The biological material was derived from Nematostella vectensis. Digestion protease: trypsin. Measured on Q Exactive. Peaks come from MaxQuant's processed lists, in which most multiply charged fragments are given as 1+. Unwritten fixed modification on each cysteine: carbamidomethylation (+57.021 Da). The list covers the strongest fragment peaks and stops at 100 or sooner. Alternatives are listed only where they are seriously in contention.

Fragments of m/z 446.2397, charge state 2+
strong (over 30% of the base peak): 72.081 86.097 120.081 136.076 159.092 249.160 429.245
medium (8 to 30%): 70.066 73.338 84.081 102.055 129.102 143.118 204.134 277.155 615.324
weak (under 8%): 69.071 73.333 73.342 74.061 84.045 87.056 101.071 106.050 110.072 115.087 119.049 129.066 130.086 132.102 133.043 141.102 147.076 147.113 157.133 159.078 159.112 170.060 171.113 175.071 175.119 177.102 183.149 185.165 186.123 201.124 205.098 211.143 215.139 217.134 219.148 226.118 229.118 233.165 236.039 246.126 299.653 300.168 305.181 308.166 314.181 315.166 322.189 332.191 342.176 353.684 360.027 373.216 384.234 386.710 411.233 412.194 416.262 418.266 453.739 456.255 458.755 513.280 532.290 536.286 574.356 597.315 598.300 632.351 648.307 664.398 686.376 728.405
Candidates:
#1 YLWPQGK	98%
Modified residues: none | Molecular formula: C44H62N10O10 | Calculated mass: 890.4650 Da | Mass error: -0.2 ppm | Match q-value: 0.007 | Protein match: Nematocyst expressed protein 6 (K7Z9Q9) | Position in protein: 60-66 | Species: Nematostella vectensis | Measured neutral mass: 890.465 Da
Peak labels: 86.10 (Imm-L/I); 136.08 (Imm-Y); 249.16 (a2); 429.25 (y4); 159.09 (Imm-W); 129.10 (y1-H2O); 70.07 (Imm-P); 615.32 (y5); 84.08 (Imm-K-NH3); 204.13 (y2); 277.16 (b2); 226.12 (PQ internal); 147.11 (y1); 84.05 (Imm-Q-NH3); 299.65 (y5-NH3++); 130.09 (y1-NH3); 101.07 (Imm-Q); 315.17 (y3-NH3); 332.19 (y3); 598.30 (y5-NH3); 308.17 (y5++); 314.18 (y3-H2O); 186.12 (y2-H2O); 411.23 (y4-H2O); 728.41 (y6); 412.19 (WPQ internal)